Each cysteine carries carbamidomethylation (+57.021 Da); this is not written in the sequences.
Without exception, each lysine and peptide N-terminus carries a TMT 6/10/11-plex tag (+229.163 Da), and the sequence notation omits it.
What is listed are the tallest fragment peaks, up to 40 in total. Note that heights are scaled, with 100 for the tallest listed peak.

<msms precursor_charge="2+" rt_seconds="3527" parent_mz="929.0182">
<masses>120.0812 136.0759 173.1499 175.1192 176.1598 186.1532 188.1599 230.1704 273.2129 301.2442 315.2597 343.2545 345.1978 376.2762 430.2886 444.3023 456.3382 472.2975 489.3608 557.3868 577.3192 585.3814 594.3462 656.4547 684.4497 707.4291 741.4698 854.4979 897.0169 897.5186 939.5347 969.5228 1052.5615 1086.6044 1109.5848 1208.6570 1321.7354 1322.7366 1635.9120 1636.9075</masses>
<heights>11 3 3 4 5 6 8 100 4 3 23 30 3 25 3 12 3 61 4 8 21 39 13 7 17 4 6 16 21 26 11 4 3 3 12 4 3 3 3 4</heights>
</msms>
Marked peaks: 376.28: y1 +K, 594.35: y2 +W[Dioxidation], 707.43: y3 +I, 854.50: y4 +F, 969.52: y5 +D, 343.25: b1 +L, 472.30: b2 +E, 585.38: b3 +L, 684.45: b4 +V, 741.47: b5 +G, 577.32: y2-NH3, 1052.56: y6-CH4SO, 1109.58: y7-CH4SO, 1208.66: y8-CH4SO, 1321.74: y9-CH4SO, 939.53: b7-CH4SO, 1086.60: b8-CH4SO, 315.26: a1, 444.30: a2, 557.39: a3, 656.45: a4, 897.02: prec-CH4SO++, 120.08: immonium F, 230.17: tag ion, 897.52: prec-CH4SO++ isotope, 1322.74: y9-CH4SO isotope
Top hit: LELVGM[Oxidation]DFIW[Dioxidation]K
Conf.: fairly high, 90%
Mods: oxidation on M6 and dioxidation on W10
Error: +3.2 ppm
Matched intensity: 90%
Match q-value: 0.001
Neutral mass: 1856.022 Da
Residues whose order the peaks leave open: none

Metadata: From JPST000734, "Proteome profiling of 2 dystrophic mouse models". Sampled organism(s): Mus musculus. Sample conditions: strain: C57BL/6 background; material: tibialis anterior muscle; health: mixed: healthy and Duchenne muscular dystrophy models; time: 16 weeks of age; multiplexed genotypes: wild type, mdx, mdx52 (3 mice each); fraction: IEF fraction 36. Protease for the digest: trypsin. Setup: Q Exactive, HCD.